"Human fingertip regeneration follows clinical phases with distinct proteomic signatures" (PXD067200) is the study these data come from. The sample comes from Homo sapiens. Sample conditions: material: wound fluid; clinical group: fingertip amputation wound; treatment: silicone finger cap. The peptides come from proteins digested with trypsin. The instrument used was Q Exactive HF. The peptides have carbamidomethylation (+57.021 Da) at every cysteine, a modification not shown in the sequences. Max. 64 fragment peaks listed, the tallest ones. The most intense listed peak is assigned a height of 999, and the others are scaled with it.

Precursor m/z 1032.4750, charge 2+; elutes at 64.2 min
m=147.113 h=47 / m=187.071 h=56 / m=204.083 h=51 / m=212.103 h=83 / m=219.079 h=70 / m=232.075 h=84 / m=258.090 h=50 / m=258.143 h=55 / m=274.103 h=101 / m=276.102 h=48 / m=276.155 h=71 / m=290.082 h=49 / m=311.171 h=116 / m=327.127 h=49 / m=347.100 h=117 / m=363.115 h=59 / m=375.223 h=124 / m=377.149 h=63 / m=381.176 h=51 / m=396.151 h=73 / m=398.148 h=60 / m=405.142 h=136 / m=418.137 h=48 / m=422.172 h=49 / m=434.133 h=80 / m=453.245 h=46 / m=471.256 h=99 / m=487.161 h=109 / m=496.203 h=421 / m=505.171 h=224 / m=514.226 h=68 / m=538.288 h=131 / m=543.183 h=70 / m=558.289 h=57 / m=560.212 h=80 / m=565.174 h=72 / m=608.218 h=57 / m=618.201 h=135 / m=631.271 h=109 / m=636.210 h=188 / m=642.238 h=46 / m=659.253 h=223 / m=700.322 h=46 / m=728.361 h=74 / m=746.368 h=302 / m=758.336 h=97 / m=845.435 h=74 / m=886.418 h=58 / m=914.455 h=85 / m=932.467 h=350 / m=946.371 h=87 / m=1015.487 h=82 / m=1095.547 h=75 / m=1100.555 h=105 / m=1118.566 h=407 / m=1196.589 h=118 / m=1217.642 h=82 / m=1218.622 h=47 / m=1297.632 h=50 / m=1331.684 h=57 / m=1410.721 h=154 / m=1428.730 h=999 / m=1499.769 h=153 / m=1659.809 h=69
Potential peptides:
1. MSGECAPNVSVSVSTSHTTI [99%]
Modified residues: only the fixed ones
Chemical formula: C83H138N24O33S2
Error: +2.7 ppm
Intensity explained: 64%
Bonds covered: 13 of 19
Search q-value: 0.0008
From protein: Keratin, type II cytoskeletal 1 (KRT1, P04264)
Measured neutral mass: 2062.935 Da
Residues the ladder does not order: M1-S2, S10-V11, S14-T15, H17-I20
Ions assigned: {"y4": 471.256, "y5 +S": 558.289, "y7 +ST": 746.368, "y8 +V": 845.435, "y9 +S": 932.467, "y11 +SV": 1118.566, "y12 +V": 1217.642, "y13 +N": 1331.684, "y14 +P": 1428.730, "y15 +A": 1499.769, "y16 +C": 1659.809, "b2 +MS": 219.079, "b3 +G": 276.102, "b4 +E": 405.142, "b5 +C": 565.174, "b6 +A": 636.210, "b9 +PNV": 946.371, "y4-H2O": 453.245, "y7-H2O": 728.361, "y9-H2O": 914.455, "y11-H2O": 1100.555, "y14-H2O": 1410.721, "y17-NH3++": 886.418, "b3-H2O": 258.090, "b6-H2O": 618.201, "a4": 377.149, "a6": 608.218, "GE internal": 187.071, "PN internal": 212.103, "CA internal": 232.075, "SGE internal": 274.103, "EC internal": 290.082, "PNV internal": 311.171, "GEC internal": 347.100, "GECA internal": 418.137, "SGEC internal": 434.133}